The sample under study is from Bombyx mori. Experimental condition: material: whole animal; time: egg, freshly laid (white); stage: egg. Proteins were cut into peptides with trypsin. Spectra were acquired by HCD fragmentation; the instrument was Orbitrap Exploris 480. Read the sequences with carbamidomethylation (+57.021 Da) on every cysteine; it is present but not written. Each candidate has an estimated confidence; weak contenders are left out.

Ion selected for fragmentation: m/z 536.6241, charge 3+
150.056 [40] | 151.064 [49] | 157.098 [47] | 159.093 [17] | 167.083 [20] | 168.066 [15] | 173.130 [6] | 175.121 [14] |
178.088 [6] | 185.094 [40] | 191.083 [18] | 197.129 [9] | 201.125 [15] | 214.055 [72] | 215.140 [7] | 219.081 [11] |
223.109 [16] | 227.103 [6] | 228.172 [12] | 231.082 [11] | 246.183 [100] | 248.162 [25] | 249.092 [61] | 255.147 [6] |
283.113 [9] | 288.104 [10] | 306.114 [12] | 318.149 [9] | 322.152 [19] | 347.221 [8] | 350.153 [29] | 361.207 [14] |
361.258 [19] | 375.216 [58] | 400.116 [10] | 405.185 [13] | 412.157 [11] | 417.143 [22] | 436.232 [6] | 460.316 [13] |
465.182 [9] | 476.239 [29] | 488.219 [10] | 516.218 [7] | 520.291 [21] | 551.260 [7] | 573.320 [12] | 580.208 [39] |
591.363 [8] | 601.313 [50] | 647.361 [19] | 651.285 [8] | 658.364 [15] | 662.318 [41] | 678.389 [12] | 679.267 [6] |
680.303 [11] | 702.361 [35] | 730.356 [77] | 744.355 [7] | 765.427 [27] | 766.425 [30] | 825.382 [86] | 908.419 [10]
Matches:
- RFAPEEISSMVLTK, 99%
Theoretical neutral mass: 1606.8389 Da; Share of listed intensity explained: 22%; Bond coverage: 8 of 13; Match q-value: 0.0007; Precursor neutral mass: 1606.850 Da
Peaks accounted for: y2 (248.162); y4 (460.316); y5 (591.363); y6 (678.389); y7 (765.427); b3 (375.216); b5 (601.313); b6 (730.356); a3 (347.221); a5 (573.320); a6 (702.361)